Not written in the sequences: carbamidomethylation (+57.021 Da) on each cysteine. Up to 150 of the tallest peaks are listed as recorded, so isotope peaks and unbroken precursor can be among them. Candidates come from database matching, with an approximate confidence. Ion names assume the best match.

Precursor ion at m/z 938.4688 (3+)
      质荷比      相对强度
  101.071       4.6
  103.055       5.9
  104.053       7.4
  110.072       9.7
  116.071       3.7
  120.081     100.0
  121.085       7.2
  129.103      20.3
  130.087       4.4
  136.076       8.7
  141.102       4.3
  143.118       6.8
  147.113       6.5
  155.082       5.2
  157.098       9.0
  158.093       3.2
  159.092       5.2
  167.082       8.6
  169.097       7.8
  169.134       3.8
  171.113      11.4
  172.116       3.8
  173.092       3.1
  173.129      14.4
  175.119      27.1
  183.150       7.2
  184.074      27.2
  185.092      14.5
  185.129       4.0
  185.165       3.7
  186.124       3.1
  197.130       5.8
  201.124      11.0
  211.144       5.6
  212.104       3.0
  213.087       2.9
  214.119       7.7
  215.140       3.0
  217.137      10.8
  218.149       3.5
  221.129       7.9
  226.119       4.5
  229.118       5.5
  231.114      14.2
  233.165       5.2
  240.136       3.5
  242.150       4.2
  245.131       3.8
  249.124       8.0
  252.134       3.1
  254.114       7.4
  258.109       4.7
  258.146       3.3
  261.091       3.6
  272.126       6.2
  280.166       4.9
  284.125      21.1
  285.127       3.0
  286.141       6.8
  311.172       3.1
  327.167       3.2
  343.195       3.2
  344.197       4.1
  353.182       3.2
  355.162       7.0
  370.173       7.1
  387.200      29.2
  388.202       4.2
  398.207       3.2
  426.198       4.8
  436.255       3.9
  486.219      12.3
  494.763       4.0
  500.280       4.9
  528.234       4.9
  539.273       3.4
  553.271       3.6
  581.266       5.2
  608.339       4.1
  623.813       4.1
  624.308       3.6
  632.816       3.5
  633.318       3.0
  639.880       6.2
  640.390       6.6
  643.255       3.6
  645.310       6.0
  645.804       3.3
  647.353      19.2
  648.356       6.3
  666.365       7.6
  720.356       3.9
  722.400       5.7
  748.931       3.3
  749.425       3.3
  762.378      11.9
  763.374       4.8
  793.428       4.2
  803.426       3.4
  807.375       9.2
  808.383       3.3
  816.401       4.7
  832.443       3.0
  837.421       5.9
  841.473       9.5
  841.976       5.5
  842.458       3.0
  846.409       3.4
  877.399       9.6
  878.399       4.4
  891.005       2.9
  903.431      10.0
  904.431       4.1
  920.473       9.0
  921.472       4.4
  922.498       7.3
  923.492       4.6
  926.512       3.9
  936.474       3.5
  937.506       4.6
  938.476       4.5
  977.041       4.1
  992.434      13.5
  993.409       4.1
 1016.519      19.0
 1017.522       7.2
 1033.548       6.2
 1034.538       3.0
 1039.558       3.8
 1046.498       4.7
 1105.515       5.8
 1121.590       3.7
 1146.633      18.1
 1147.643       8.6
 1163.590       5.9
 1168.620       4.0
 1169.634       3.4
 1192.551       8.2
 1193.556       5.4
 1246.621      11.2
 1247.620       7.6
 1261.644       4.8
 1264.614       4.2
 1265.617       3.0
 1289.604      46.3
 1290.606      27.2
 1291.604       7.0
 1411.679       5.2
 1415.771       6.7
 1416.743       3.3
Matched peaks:
* 110.072 = imm H
* 120.081 = imm F
* 121.085 = imm F isotope
* 141.102 = internal-PA-CO
* 143.118 = internal-GL-CO
* 157.098 = internal-PS-CO
* 158.093 = y1-NH3
* 167.082 = internal-PS-H2O
* 169.097 = internal-PA
* 171.113 = internal-GL
* 172.116 = internal-GL isotope
* 173.129 = a2
* 175.119 = y1
* 183.150 = internal-IP-CO
* 185.092 = internal-PS
* 201.124 = b2
* 211.144 = internal-IP
* 213.087 = internal-PD
* 221.129 = internal-FT-CO
* 226.119 = internal-PAG
* 229.118 = internal-ID
* 231.114 = internal-FT-H2O
* 242.150 = internal-AGL
* 249.124 = internal-FT
* 370.173 = y3-NH3
* 387.200 = y3
* 388.202 = y3 isotope
* 426.198 = b4-H2O
* 436.255 = internal-PPAGL
* 500.280 = y4
* 528.234 = internal-PSIDD
* 553.271 = y9++
* 581.266 = b5
* 623.813 = b12-H2O++
* 632.816 = b12++
* 633.318 = b12++ isotope
* 643.255 = internal-PSIDDD
* 645.310 = y11++
* 647.353 = y5
* 648.356 = y5 isotope
* 762.378 = y6
* 846.409 = b8
* 877.399 = y7
* 878.399 = y7 isotope
* 903.431 = b9
* 904.431 = b9 isotope
* 992.434 = y8
* 1016.519 = b10
* 1017.522 = b10 isotope
* 1105.515 = y9
* 1163.590 = b11
* 1192.551 = y10
* 1193.556 = y10 isotope
* 1246.621 = b12-H2O
* 1247.620 = b12-H2O isotope
* 1289.604 = y11
* 1290.606 = y11 isotope
* 1291.604 = y11 2nd isotope
Rank 1: SIENHPPAGLFTFIPSIDDDFIPDR 0.99
Chemical formula: C129H189N31O40; Precursor mass error: +4.9 ppm; Explained intensity: 55%; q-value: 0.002; Protein: Carboxylesterase type B domain-containing protein (NCU04930, V5IPT2); Position in protein: 314-338; Protein's organism: Neurospora crassa; Precursor neutral mass: 2812.385 Da; Residues whose order the peaks leave open: S1-I2, E3-H5, P6-A8, F13-I14, P23-D24

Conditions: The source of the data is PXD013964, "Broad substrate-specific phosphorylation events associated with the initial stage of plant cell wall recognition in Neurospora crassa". Sample origin: Neurospora crassa. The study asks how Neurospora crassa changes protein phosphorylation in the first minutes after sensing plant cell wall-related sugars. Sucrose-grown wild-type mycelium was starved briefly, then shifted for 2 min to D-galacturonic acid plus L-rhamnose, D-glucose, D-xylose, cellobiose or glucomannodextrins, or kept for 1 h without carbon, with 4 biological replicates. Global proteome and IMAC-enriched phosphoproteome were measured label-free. Experimental condition: strain: FGSC 2489; genotype: wild type; medium: Vogel's salts, pre-grown on 2% sucrose; treatment: D-galacturonic acid + L-rhamnose; dose: 1 mM each; time: 2 minute. The sample was digested using trypsin. Note that the instrument was Q Exactive.